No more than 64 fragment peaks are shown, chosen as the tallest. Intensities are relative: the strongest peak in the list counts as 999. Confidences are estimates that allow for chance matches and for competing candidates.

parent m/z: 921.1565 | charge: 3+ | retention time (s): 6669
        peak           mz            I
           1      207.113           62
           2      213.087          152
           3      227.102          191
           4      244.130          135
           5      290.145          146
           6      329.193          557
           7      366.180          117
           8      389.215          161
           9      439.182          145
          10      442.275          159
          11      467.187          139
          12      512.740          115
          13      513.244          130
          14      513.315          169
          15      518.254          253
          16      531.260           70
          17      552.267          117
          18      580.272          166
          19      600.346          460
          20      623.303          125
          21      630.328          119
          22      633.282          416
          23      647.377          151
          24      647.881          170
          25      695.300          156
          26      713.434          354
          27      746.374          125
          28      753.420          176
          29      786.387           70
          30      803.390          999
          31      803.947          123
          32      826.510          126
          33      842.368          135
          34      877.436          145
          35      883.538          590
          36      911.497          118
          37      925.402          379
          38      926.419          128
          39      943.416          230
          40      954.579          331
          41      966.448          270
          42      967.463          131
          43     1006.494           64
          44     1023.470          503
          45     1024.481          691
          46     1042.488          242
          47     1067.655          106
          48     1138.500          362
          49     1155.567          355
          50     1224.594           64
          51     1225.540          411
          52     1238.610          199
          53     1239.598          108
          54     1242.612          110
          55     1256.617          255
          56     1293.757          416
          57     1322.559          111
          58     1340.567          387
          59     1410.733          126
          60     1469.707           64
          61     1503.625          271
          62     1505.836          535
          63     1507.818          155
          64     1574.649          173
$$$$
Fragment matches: 329.193 is y3 +PGR, 442.275 is y4 +L, 513.315 is y5 +A, 600.346 is y6 +S, 713.434 is y7 +I, 826.510 is y8 +L, 883.538 is y9 +G, 954.579 is y10 +A, 1067.655 is y11 +L, 1293.757 is y13 +PE, 647.377 is y13++, 1505.836 is y15 +PD, 753.420 is y15++, 803.947 is y16++ +T, 467.187 is b4, 580.272 is b5 +I, 695.300 is b6 +D, 842.368 is b7 +F, 943.416 is b8 +T, 1042.488 is b9 +V, 1155.567 is b10 +L, 1256.617 is b11 +T, 925.402 is b8-H2O, 1024.481 is b9-H2O, 512.740 is b9-H2O++, 1238.610 is b11-H2O, 213.087 is int. PD, 227.102 is int. PE, 439.182 is int. PDPE, 552.267 is int. PDPEL, 623.303 is int. PDPELA, 513.244 is b9-H2O++ 13C, 647.881 is y13++ 13C
Possible peptides:
1) DVHDIDFTVLTPDPELAGLISALPGR (0.90)
PTMs: none
Formula: C124H197N31O40
Calculated mass: 2760.4334 Da
Intensity explained: 57%
Source protein: Pyrimidine 5'-nucleotidase (Pden_3943, A1B915)
Protein positions: 79-104
Precursor neutral mass: 2760.448 Da
Order not fixed by the main ion series: D1-D4, P12-D13, P14-E15, P24-R26

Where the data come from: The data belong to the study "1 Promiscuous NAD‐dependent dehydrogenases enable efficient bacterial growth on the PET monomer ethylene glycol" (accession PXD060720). The origin of the sample is Paracoccus denitrificans SD1. Experimental condition: material: cells. Protein cleavage by trypsin. The peptide ions were fragmented by HCD; the mass spectrometer was Orbitrap Exploris 480.